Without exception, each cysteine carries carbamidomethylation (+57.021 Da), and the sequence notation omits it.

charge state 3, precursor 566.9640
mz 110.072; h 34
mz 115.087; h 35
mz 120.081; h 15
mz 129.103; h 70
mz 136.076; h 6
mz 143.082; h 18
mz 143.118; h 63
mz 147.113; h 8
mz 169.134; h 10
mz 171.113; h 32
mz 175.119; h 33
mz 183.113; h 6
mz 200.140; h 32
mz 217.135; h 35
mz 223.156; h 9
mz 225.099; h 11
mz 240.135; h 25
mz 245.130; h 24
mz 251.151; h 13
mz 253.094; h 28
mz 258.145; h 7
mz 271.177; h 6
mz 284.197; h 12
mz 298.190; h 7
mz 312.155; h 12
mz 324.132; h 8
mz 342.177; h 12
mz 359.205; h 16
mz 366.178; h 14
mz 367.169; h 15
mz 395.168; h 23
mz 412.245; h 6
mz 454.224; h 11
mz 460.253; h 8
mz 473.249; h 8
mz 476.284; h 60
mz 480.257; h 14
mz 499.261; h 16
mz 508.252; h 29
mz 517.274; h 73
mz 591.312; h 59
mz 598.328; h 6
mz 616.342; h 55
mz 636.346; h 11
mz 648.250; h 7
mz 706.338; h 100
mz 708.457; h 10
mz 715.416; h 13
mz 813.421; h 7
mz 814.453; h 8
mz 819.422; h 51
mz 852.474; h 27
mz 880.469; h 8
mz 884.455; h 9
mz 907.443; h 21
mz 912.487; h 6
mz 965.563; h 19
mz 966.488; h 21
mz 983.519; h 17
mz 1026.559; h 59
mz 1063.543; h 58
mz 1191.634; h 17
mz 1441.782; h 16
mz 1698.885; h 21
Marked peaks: 175.119 -> y1 +R | 476.284 -> y4 +STL | 591.312 -> y5 +D | 706.338 -> y6 +D | 819.422 -> y7 +L | 966.488 -> y8 +F | 1063.543 -> y9 +P | 1191.634 -> y10 +K | 1441.782 -> y12 +HL | 143.082 -> b2 +AA | 395.168 -> b4 +DH | 508.252 -> b5 +L | 636.346 -> b6 +K | 880.469 -> b8 +PF | 271.177 -> y2-NH3 | 115.087 -> a2 | 480.257 -> a5 | 852.474 -> a8 | 1698.885 -> precursor | 324.132 -> int(ADH) | 366.178 -> int(DHL) | 110.072 -> H immonium | 120.081 -> F immonium
Proposed peptides:
1. AADHLKPFLDDSTLR, 99%
Formula: C75H119N21O24
Calculated mass: 1697.8737 Da
Precursor mass error: -2.1 ppm
Matched intensity: 46%
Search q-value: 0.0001
Organism: Homo sapiens
Stretches of unproven order: S12-L14

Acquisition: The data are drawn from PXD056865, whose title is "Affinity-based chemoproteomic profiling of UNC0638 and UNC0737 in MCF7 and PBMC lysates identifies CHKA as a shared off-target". The sample material stems from Homo sapiens. Peptides were generated by digestion with trypsin. Acquisition was done on Q Exactive. Processing: isotope clusters collapsed and converted to charge 1; other peaks left as measured.